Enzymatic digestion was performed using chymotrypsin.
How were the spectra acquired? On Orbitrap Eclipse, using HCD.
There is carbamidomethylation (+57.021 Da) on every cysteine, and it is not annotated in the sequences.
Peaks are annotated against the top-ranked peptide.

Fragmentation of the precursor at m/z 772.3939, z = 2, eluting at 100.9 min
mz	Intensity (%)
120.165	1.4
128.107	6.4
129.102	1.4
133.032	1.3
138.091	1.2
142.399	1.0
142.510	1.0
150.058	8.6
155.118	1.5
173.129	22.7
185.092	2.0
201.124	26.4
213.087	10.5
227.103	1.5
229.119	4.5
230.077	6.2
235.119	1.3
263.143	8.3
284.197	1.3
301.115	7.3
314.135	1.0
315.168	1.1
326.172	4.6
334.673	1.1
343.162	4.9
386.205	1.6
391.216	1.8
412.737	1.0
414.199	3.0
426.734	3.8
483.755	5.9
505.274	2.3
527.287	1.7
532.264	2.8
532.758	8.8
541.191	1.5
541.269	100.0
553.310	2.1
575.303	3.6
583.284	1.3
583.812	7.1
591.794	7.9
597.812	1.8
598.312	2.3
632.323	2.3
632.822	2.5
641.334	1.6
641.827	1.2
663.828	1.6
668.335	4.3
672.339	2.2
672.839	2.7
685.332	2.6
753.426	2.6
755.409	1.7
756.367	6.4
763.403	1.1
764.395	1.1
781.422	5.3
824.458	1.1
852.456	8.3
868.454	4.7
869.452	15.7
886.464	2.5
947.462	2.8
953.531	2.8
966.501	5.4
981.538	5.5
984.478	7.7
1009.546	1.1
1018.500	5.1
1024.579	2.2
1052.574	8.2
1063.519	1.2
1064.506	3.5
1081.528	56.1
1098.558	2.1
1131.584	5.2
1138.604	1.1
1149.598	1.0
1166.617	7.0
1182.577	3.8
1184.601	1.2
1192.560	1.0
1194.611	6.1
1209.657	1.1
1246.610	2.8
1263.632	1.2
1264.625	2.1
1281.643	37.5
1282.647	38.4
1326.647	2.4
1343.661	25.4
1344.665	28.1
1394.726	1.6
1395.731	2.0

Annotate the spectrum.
{"150.06": "y1", "173.13": "a2", "201.12": "b2", "263.14": "y2", "301.12": "int AND", "314.14": "int TPD", "326.17": "int PDL", "343.16": "int NDI", "414.20": "int DLAN", "553.31": "int PDLAR", "575.30": "b11-NH3 2+", "583.81": "b11 2+", "632.32": "b12-H2O 2+", "632.82": "b12-H2O 2+ iso1", "663.83": "y12-NH3 2+", "668.34": "int PDLARD", "672.34": "y12 2+", "672.84": "y12 2+ iso1", "753.43": "b7", "868.45": "b8", "947.46": "y8", "981.54": "b9", "1018.50": "y9", "1024.58": "a10", "1052.57": "b10", "1131.58": "y10", "1149.60": "b11-NH3", "1166.62": "b11", "1246.61": "y11", "1263.63": "b12-H2O", "1264.63": "b12-NH3", "1281.64": "b12", "1282.65": "b12 iso1", "1326.65": "y12-NH3", "1343.66": "y12", "1344.67": "y12 iso1", "1394.73": "b13", "1395.73": "b13 iso1"}

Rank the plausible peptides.
VTPDLARDLANDIM
Estimated probability: 0.99

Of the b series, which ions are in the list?
b2, b7, b8, b9, b10, b11, b12 and b13.

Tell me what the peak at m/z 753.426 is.
m/z 753.426 is labelled b7, which refers to the first 7 residues (VTPDLAR), charge 1+.

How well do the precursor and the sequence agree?
That is an error of +1.3 ppm, since the calculated m/z is 772.3929.

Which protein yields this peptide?
AP-3 complex subunit delta-1 (AP3D1, O14617), residues 139 to 152.